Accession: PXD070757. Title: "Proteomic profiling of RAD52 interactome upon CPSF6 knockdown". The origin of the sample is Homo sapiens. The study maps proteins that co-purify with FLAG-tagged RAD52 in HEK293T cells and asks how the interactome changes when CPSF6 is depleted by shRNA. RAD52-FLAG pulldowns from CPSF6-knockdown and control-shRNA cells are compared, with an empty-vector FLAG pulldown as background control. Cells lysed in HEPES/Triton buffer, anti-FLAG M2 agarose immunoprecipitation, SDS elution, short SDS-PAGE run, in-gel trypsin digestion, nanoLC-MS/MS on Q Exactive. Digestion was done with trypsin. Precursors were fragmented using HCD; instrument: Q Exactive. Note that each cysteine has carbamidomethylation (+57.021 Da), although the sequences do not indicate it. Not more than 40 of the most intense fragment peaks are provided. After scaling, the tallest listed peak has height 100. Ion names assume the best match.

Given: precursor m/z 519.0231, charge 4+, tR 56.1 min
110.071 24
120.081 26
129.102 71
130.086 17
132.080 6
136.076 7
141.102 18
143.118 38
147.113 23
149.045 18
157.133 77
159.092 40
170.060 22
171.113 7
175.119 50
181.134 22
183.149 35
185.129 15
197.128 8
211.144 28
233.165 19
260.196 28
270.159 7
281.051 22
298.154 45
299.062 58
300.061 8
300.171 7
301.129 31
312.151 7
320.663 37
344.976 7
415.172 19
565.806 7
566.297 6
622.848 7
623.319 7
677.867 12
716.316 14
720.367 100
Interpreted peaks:
- y1, 175.12
- y4, 566.30
- y5, 623.32
- y6, 720.37
- b2, 171.11
- b6, 716.32
- y9-NH3++, 565.81
- a2, 143.12
- internal YHN, 415.17
- H immonium, 110.07
- Y immonium, 136.08
- W immonium, 159.09
Interpretation: AVYHNMPLIWKPGYLDR, probability 0.90
Molecular formula: C98H145N25O23S; Cleavages seen: 6 of 16; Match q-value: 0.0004; Precursor neutral mass: 2072.063 Da